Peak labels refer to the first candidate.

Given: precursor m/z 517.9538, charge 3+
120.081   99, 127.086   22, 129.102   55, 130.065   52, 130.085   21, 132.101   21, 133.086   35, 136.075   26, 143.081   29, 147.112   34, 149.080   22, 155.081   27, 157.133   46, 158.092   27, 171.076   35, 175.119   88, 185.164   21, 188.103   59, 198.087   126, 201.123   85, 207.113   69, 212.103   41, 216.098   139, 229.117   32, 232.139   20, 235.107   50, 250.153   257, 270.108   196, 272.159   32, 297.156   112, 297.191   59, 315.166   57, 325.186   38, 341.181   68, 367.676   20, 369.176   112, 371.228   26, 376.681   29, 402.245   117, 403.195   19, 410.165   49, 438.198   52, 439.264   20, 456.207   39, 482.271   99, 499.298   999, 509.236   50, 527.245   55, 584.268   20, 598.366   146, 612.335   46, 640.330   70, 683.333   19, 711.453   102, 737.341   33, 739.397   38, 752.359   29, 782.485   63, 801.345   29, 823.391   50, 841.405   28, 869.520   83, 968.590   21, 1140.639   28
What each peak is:
ion	m/z
y1+ +R	175.119
y4+ +GGI	402.245
y5+ +P	499.298
y5++	250.153
y6+ +V	598.366
y7+ +L	711.453
y8+ +A	782.485
y9+ +S	869.520
y10+ +V	968.590
y12+ +GD	1140.639
b2+ +NT	216.098
b3+ +V	315.166
b6+ +PGD	584.268
b7+ +V	683.333
b9+ +SA	841.405
y1-NH3+	158.092
y5-NH3+	482.271
b2-H2O+	198.087
b3-H2O+	297.156
b8-H2O+	752.359
b9-H2O+	823.391
a2+	188.103
PG-CO internal	127.086
PG internal	155.081
TV internal	201.123
PGG internal	212.103
PGD internal	270.108
SAL internal	272.159
PGGI internal	325.186
VPGD internal	369.176
VSAL internal	371.228
PGDVS internal	456.207
PGDVSA internal	527.245
Assignment: NTVPGDVSALVPGGIR
How sure: 0.98
Competing matches: none
Modifications: none; Formula: C67H114N20O22; Monoisotopic mass: 1550.8417 Da; Matched intensity: 73%; Cleavages seen: 11 of 15; Source protein: Serine hydroxymethyltransferase (AXG93_3384s1220, A0A176WEH5); Location: 422-437; Species: Marchantia polymorpha; Neutral mass: 1550.840 Da; Order taken from the database: N1-T2, G5-D6, G13-I15

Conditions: The origin of the sample is Marchantia polymorpha. Digestion protease: trypsin. Instrument: Orbitrap Exploris 480, HCD.